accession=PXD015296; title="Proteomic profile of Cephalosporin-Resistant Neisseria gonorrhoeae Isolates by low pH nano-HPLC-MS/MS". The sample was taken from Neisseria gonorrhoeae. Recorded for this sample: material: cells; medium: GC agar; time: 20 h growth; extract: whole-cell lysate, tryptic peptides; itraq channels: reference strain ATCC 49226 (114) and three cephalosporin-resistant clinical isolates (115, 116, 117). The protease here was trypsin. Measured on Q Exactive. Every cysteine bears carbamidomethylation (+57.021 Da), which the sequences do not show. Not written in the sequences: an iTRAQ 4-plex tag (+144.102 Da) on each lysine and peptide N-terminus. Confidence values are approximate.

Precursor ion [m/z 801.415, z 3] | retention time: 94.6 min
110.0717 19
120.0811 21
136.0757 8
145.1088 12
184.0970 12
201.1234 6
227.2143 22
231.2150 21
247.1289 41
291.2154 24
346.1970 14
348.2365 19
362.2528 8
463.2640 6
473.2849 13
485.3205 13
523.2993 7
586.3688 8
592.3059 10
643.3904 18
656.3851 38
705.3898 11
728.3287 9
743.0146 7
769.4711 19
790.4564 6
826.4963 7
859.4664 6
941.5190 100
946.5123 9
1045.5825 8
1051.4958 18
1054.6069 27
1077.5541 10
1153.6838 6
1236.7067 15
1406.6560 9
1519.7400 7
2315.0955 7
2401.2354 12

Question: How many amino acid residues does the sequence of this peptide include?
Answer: Its length is 20 residues.

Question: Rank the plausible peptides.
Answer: SIQLGFSSVMMDGSLLEDGK
Est. probability: 99%
Other possibilities: nothing close

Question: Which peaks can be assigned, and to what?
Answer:
291.2154 y(1)
120.0811 imm(F)
348.2365 y(2)
643.3904 b(5)
473.2849 b(3)
145.1088 cleaved tag
705.3898 y(5)
1077.5541 y(9)
592.3059 y(4)
946.5123 b(8)-H2O
586.3688 b(4)
1045.5825 b(9)-H2O
790.4564 b(6)
463.2640 y(3)